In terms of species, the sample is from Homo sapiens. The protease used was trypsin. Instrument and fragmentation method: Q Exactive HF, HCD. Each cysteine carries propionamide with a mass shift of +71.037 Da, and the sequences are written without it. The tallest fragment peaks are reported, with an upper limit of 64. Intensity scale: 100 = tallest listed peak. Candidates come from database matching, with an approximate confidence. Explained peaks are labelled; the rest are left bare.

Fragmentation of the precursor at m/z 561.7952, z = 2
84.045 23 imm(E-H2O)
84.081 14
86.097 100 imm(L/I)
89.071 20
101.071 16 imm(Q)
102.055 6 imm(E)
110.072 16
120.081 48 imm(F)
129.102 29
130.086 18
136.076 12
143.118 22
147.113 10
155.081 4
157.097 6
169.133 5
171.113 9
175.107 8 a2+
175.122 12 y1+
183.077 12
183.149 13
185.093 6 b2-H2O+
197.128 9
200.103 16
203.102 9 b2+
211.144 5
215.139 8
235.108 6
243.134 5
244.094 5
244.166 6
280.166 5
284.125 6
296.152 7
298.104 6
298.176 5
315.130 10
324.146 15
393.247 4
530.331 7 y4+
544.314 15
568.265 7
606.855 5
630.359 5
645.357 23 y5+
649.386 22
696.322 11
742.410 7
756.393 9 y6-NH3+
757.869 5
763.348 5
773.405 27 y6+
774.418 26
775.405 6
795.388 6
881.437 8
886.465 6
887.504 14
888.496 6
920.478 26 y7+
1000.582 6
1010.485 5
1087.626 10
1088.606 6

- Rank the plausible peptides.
  TTFQDELIR (high, 99%)

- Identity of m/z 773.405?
  m/z 773.405: y6+, the last 6 residues (QDELIR), charge 1+.

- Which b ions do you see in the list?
  b2.

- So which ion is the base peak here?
  The signal at m/z 86.097 is annotated imm(L/I): the immonium ion of leucine or isoleucine.